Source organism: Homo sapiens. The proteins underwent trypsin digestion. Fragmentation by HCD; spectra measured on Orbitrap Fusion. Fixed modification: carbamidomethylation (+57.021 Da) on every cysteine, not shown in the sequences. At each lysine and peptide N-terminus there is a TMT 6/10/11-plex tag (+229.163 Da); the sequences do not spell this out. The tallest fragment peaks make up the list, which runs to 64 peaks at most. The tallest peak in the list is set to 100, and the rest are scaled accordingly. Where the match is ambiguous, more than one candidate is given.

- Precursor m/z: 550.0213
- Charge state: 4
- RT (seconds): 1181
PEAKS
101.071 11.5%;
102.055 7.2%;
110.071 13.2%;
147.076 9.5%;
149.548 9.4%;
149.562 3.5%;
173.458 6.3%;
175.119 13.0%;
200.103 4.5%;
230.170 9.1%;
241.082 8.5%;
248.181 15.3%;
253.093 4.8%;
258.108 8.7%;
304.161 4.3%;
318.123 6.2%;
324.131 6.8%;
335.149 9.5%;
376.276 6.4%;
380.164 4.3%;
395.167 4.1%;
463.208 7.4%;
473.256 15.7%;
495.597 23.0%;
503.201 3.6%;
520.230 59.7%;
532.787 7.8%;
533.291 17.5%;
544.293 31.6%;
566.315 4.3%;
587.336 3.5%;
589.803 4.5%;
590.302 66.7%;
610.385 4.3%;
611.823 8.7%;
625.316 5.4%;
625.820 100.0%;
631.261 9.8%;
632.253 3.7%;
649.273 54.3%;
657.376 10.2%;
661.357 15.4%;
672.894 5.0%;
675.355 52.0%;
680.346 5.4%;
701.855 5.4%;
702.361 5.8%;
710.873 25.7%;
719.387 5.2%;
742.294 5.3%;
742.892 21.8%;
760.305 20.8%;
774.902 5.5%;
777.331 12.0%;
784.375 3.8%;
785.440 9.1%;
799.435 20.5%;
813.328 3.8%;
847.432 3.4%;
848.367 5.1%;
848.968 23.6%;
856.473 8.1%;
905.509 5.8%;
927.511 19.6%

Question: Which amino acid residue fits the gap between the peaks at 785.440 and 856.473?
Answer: The separation is 71.033, consistent with alanine (A) at residue mass 71.037.

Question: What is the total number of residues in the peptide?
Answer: 18 amino acid residues.

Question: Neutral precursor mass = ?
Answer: Neutral mass = 4 × (m/z − 1.00728) = 2196.056 Da.

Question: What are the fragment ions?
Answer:
- 175.119: y1
- 335.149: y2
- 463.208: y3
- 520.230: y4
- 649.273: y5
- 777.331: y6
- 848.367: y7
- 473.256: b2
- 544.293: b3
- 657.376: b4
- 785.440: b5
- 856.473: b6
- 927.511: b7
- 532.787: b8^2
- 590.302: b9^2
- 625.820: b10^2
- 675.355: b11^2
- 710.873: b12^2
- 774.902: b13^2
- 318.123: y2-NH3
- 503.201: y4-NH3
- 631.261: y5-H2O
- 760.305: y6-NH3
- 380.164: y6-H2O^2
- 702.361: b12-NH3^2
- 200.103: QA internal
- 253.093: HD internal
- 258.108: QE internal
- 324.131: AHD internal
- 395.167: AAHD internal
- 101.071: imm(Q)
- 102.055: imm(E)
- 110.071: imm(H)
- 230.170: whole tag

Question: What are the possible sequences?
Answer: NEAIQAAHDAVAQEGQCR
Posterior probability: 0.99